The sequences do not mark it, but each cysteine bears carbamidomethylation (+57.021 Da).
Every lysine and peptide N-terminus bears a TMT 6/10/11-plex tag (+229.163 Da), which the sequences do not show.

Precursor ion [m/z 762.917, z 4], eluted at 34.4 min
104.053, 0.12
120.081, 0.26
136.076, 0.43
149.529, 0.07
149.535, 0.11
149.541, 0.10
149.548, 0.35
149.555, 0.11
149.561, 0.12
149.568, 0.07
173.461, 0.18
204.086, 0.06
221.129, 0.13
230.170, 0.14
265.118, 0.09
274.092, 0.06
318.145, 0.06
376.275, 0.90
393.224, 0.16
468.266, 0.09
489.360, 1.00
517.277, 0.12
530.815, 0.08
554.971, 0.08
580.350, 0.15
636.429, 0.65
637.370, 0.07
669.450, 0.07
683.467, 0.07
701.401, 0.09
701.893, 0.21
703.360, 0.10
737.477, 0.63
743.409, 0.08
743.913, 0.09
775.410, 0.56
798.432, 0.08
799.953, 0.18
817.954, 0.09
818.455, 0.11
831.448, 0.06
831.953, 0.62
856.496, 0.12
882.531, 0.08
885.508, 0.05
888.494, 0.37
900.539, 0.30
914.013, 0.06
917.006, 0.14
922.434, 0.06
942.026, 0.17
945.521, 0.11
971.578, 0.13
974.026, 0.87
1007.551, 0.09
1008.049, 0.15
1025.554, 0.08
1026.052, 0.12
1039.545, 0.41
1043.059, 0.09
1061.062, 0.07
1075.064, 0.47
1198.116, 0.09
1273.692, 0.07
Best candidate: NMLDKVNEM[+15.9949]IIGGGMAYTFLK
Conf.: 99%
Modified residues: oxidation on M9
Elemental formula: C128[13C]12H229N28[15N]3O37S3
Monoisotopic mass: 3047.6466 Da
Explained intensity: 70%
Bonds covered: 17 of 20
Organism: Homo sapiens
Neutral mass: 3047.639 Da
Annotation:
- 104.053: M immonium
- 120.081: F immonium
- 136.076: Y immonium
- 230.170: cleaved tag
- 265.118: internal-YT
- 376.275: y_1+
- 489.360: y_2+
- 530.815: b_5++
- 580.350: b_6++
- 636.429: y_3+
- 637.370: b_7++
- 701.893: b_8++
- 703.360: b_4+
- 737.477: y_4+
- 775.410: b_9++
- 831.953: b_10++
- 882.531: y_5-H2O+
- 888.494: b_11++
- 900.539: y_5+
- 917.006: b_12++
- 945.521: b_13++
- 971.578: y_6+
- 974.026: b_14++
- 1039.545: b_15++
- 1075.064: b_16++
- 1198.116: b_18-H2O++
- 1273.692: y_10+

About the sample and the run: The biological material was derived from Homo sapiens. Experimental condition: material: sperm from semen; clinical group: normal. Enzymatic digestion was performed using trypsin. For these measurements the instrument was Orbitrap Fusion and fragmentation was done by HCD.